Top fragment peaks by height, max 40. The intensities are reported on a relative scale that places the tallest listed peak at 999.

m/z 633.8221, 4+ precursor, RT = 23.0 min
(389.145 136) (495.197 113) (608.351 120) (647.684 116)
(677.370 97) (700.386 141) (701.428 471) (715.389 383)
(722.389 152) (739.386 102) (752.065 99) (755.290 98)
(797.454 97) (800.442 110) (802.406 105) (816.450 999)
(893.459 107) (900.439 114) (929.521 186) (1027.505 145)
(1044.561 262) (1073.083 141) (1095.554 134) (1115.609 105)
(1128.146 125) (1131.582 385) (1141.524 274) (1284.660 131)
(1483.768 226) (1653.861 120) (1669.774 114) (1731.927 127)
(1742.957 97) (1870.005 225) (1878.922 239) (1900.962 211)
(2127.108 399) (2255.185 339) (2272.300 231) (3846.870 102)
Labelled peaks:
mz,ion
701.428,y(6)
816.450,y(7) +D
929.521,y(8) +I
1044.561,y(9) +D
1131.582,y(10) +S
1742.957,y(15)
715.389,y(18)³⁺ +WSQ
389.145,b(3) +MEQ
1483.768,y(13)-H2O
2127.108,y(18)-NH3
2255.185,y(19)-NH3
Candidate peptides:
* MEQWSQLKEQISDIDDAVRKL	90%
Monoisotopic mass: 2531.2690 Da | Precursor mass error: -3.8 ppm | Matched intensity: 49% | Cleavages seen: 7 of 20 | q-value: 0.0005 | Neutral mass: 2531.259 Da | Stretches of unproven order: M1-Q3, W4-Q6, L7-I11, D16-L21

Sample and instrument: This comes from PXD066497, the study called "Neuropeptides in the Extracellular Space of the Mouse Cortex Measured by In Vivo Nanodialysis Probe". Source species: Mus musculus. The peptides were measured without protease digestion. Measurements were performed with timsTOF Pro as the instrument.